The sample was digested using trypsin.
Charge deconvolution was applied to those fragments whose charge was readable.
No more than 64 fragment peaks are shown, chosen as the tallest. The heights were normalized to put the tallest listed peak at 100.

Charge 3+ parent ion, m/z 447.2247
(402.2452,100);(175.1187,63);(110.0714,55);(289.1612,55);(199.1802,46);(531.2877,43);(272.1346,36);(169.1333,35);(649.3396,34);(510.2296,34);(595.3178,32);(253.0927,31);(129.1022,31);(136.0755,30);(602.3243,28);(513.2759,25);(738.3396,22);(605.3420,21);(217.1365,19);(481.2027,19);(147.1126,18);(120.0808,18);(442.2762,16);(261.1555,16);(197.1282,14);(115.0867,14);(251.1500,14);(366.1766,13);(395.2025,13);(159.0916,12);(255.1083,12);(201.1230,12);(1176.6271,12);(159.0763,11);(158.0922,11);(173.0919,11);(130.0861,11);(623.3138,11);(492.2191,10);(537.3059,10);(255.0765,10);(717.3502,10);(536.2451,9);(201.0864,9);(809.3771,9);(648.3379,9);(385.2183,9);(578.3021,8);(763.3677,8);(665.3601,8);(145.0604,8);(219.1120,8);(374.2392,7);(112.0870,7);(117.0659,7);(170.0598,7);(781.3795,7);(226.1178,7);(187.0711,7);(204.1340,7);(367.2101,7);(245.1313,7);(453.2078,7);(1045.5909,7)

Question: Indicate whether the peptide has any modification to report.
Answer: No, there is none to report.

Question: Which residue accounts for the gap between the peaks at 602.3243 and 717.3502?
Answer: The difference is 115.0259, which corresponds to aspartate (D), residue mass 115.0269.

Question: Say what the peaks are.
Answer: 110.0714 imm(H); 112.0870 imm(R-NH3); 117.0659 a2+; 145.0604 b2+; 158.0922 y1-NH3+; 159.0763 int. DA-CO; 173.0919 int. AE-CO; 175.1187 y1+; 187.0711 int. DA; 201.0864 int. AE; 201.1230 int. SI; 251.1500 int. IH; 253.0927 int. HD; 272.1346 y2-NH3+; 289.1612 y2+; 366.1766 int. IHD; 367.2101 a4+; 385.2183 y3-NH3+; 395.2025 b4+; 402.2452 y3+; 453.2078 int. SIHD; 481.2027 int. HDID; 492.2191 b5-H2O+; 510.2296 b5+; 513.2759 y4-H2O+; 531.2877 y4+; 595.3178 a6+; 602.3243 y5+; 623.3138 b6+; 717.3502 y6+; 738.3396 b7+; 781.3795 a8+; 809.3771 b8+

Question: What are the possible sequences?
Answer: GSIHDIDAEINR, 99%

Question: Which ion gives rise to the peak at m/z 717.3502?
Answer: m/z 717.3502 corresponds to y6+, i.e. the last 6 residues (DAEINR), charge 1+.